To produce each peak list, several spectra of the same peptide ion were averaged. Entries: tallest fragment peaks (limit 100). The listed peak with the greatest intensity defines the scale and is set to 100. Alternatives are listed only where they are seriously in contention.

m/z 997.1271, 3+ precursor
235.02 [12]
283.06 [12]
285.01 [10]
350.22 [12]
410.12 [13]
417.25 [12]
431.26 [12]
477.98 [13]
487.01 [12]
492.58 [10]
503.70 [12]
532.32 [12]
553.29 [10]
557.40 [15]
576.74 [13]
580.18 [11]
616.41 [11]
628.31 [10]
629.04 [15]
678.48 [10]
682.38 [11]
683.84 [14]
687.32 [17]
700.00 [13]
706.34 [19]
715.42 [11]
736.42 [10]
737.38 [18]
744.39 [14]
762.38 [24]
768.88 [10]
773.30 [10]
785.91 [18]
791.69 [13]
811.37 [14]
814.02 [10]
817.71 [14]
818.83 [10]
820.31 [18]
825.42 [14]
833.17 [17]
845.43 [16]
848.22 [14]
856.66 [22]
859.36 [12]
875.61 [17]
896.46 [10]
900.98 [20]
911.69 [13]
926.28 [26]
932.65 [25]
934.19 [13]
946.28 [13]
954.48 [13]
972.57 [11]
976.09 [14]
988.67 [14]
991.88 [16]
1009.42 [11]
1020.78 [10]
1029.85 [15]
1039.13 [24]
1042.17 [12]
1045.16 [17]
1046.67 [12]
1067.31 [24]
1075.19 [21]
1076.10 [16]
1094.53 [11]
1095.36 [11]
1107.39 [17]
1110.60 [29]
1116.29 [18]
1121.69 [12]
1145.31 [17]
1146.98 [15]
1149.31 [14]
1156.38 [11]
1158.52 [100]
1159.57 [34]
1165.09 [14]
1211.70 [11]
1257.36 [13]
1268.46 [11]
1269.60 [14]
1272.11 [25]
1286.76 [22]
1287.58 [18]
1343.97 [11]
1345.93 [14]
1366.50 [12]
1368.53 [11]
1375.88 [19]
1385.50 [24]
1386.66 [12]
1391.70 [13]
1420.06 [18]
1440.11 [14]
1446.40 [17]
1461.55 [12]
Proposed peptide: EEM[+15.9949]NNAGAIEVSM[+15.9949]PVVQPADLWQESGR
Posterior probability: 0.90
Elemental formula: C125H197N35O46S2 | Calculated monoisotopic mass: 2988.3593 Da | Explained intensity: 16% | Backbone bonds with an ion: 6 of 26 | Protein's organism: Escherichia coli | Order taken from the database: M3-I9, E10-M13, P14-V16, P18-D20, L21-R27
Interpreted peaks:
* 1158.52 = y10
* 1159.57 = y10 iso1
* 762.38 = y6 or b7
* 1286.76 = y11
* 1287.58 = y11 iso1
* 875.61 = y7
* 946.28 = b9
* 791.69 = y14^2+
* 1366.50 = y25^2+

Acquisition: Species: Escherichia coli. How were the ions fragmented? By HCD. Expect fragment mass errors of up to 0.5 m/z.